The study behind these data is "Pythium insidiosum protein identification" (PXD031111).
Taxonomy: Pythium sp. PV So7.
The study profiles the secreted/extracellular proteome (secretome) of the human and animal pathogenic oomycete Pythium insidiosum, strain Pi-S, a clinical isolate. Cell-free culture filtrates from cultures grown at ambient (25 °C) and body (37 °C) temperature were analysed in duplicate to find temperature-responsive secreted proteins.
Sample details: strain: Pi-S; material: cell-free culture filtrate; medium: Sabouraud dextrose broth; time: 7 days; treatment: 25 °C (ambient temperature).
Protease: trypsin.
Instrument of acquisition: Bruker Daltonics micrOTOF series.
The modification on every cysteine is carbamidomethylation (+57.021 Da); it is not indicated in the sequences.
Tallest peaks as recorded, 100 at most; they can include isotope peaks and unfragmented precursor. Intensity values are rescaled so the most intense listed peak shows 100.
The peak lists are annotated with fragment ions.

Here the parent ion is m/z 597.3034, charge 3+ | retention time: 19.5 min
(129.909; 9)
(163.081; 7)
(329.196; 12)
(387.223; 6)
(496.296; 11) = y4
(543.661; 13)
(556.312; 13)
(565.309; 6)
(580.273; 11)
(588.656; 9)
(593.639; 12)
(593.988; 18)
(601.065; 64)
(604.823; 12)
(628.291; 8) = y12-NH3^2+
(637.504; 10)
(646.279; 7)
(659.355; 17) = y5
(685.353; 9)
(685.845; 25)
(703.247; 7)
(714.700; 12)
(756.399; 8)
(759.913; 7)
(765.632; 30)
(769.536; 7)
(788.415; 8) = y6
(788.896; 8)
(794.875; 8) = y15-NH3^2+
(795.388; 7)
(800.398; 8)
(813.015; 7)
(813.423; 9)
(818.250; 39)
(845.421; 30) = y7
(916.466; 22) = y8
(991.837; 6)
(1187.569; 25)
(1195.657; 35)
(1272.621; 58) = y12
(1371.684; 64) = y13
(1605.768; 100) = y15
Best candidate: AISFVGGNQAGEYIHAR 99%
Theoretical neutral mass: 1788.8907 Da; Mass error: -1.3 ppm; Matched intensity: 42%; Bonds covered: 8 of 16; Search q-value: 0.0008; Order not fixed by the main ion series: A1-I2, S3-F4, G6-Q9, I14-R17